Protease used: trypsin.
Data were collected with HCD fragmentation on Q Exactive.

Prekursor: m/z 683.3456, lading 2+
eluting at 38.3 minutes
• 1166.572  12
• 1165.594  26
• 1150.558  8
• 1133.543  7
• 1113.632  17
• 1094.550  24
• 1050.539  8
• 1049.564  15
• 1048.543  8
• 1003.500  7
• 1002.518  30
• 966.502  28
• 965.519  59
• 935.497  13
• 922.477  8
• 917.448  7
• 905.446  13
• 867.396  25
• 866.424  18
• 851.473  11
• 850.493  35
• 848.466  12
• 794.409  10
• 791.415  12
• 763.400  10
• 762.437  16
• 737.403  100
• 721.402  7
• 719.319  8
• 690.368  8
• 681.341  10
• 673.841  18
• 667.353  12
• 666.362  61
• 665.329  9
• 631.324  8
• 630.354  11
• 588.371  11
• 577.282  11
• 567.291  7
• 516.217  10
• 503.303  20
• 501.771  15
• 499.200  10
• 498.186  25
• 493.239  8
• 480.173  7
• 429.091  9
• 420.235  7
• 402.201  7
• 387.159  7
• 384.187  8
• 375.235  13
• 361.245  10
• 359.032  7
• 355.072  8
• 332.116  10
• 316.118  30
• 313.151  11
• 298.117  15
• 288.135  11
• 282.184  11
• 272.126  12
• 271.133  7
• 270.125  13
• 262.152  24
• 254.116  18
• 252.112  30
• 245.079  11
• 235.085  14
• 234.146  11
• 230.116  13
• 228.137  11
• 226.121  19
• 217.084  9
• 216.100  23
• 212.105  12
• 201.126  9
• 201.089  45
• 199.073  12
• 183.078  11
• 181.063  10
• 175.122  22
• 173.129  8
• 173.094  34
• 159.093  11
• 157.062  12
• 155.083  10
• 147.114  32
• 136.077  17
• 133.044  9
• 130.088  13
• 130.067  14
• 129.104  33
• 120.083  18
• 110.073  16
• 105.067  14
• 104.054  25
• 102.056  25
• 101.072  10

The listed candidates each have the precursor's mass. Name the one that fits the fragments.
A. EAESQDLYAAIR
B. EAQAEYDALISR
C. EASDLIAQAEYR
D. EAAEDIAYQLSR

D = EAAEDIAYQLSR. Ion types: b and y; matched: 3 for A, 6 for B, 3 for C and 12 for D.

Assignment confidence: 99%
Identified fragments:
101.072 Q immonium
102.056 a1
136.077 Y immonium
173.094 a2
175.122 y1
183.078 b2-H2O
201.089 b2
254.116 b3-H2O
262.152 y2
272.126 b3
316.118 internal-AED
375.235 y3
498.186 b5-H2O
503.303 y4
666.362 y5
737.403 y6
850.493 y7
965.519 y8
1094.550 y9
1165.594 y10